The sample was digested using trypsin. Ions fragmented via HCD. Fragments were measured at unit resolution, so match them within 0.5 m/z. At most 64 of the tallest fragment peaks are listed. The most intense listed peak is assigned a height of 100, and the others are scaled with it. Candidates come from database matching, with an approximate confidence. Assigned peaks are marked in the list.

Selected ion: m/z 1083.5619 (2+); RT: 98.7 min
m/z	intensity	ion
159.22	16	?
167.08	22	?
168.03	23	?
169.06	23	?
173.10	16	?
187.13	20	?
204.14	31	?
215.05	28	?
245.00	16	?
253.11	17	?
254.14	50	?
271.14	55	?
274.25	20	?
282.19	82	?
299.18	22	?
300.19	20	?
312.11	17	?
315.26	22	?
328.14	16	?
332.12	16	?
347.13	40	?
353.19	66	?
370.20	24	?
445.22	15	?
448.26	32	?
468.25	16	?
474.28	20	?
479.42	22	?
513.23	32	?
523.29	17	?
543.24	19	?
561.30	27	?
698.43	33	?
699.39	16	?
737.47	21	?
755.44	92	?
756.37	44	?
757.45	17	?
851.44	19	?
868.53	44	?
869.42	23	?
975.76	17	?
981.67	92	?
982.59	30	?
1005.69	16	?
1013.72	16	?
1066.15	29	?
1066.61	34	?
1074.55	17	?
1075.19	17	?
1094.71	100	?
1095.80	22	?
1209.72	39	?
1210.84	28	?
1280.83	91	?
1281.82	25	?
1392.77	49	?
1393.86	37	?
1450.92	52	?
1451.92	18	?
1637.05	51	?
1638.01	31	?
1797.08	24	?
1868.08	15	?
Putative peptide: unknown